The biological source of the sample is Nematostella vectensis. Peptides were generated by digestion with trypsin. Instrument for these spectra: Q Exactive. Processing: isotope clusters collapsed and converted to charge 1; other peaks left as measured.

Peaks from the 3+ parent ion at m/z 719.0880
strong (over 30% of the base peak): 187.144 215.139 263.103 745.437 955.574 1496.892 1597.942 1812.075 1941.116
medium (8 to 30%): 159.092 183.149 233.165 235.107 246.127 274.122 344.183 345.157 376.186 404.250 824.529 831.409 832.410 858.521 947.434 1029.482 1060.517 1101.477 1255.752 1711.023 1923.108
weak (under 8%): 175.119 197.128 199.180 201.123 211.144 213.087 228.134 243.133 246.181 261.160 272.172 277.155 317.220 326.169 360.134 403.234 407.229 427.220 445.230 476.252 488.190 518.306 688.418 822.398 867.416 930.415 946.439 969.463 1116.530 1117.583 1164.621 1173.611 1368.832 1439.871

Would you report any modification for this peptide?
No, none.

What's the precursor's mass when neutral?
Neutral mass = 3 × (m/z − 1.00728) = 2154.242 Da.

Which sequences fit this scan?
TIETLTGALFQRPPLISAVK - 99%

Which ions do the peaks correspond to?
183.149 [PL-CO internal] | 187.144 [a2] | 197.128 [b2-H2O] | 201.123 [IS internal] | 211.144 [PL internal] | 215.139 [b2] | 233.165 [LF-CO internal] | 243.133 [IE internal] | 246.181 [y2] | 261.160 [LF internal] | 317.220 [y3] | 326.169 [b3-H2O] | 344.183 [b3] | 404.250 [y4] | 427.220 [b4-H2O] | 445.230 [b4] | 824.529 [y8] | 1255.752 [y11] | 1368.832 [y12] | 1439.871 [y13] | 1496.892 [y14] | 1597.942 [y15] | 1711.023 [y16] | 1812.075 [y17] | 1923.108 [y18-H2O] | 1941.116 [y18]